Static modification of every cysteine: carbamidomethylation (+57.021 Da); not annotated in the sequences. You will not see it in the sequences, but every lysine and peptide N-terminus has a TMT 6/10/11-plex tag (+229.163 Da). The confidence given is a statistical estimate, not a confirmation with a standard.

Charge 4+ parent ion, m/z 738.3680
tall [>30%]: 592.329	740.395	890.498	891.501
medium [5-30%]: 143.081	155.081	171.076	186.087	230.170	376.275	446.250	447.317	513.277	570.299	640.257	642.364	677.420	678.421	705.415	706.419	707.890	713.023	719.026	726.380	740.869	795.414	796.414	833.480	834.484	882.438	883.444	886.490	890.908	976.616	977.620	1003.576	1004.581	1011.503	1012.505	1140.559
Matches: {"GFTGLQGLP(ox)GPP(ox)GP(ox)SGDQGASGPAGPSGPR": "doubtful, 20%", "GFTGLQGLP(ox)GP(ox)P(ox)GPSGDQGASGPAGPSGPR": "doubtful, 20%", "something else": "tentative, 60%"}
The fragments leave the site open.
Ion assignments (best match): {"230.17": "whole tag", "513.28": "y5", "570.30": "y6", "592.33": "b4", "677.42": "a5", "705.42": "b5", "795.41": "y9", "833.48": "b6", "882.44": "y10", "890.50": "b7", "1003.58": "b8"}

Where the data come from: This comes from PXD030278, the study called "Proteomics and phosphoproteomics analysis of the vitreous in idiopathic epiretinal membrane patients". The sample comes from Homo sapiens. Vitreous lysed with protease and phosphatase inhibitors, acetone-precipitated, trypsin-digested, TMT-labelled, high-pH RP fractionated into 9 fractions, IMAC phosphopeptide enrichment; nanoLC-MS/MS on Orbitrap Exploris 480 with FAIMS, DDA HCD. Recorded for this sample: material: vitreous humor. Protease used: trypsin. MS/MS on Orbitrap Exploris 480, fragmentation by HCD.